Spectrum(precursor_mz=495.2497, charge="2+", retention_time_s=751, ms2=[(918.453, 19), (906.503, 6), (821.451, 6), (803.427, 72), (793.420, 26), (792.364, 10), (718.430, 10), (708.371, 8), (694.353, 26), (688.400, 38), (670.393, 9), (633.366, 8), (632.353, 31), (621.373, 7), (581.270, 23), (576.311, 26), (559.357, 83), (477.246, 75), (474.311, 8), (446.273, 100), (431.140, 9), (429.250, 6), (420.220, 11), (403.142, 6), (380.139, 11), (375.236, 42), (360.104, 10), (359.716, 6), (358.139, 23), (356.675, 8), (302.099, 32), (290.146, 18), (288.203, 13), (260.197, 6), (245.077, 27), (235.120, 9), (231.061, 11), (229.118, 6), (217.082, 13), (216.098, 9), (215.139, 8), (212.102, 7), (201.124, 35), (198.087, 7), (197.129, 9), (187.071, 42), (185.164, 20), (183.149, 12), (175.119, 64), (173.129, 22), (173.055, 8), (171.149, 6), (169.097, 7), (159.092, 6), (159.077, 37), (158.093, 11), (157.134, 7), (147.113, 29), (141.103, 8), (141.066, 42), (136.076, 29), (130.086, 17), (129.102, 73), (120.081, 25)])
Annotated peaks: 158.09 [y1-NH3] | 159.08 [a2] | 173.13 [int(SL-CO)] | 175.12 [y1] | 187.07 [b2] | 201.12 [int(SL)] | 217.08 [int(DE-CO)] | 231.06 [int(DD)] | 245.08 [int(DE)] | 288.20 [y2] | 302.10 [b3] | 360.10 [int(DDE)] | 375.24 [y3] | 429.25 [y4-NH3] | 431.14 [b4] | 446.27 [y4] | 559.36 [y5] | 670.39 [y6-H2O] | 688.40 [y6] | 803.43 [y7] | 918.45 [y8]
Proposed peptides:
#1 ADDELASLR, 99%
PTMs: none
Molecular formula: C40H68N12O17
Explained intensity: 50%
Bonds covered: 8 of 8
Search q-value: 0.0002
Looks chimeric with: SQIHDIVLVGGSTR, 3+, precursor 494.61. Ions: 216.10 [b2] | 420.22 [y4] | 477.25 [y5] | 576.31 [y6] | 581.27 [b5] | 694.35 [b6] | 793.42 [b7] | 906.50 [b8]

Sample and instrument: Experimental condition: strain: H9c2. The protein sample was treated with trypsin for digestion. How were the ions fragmented? By HCD.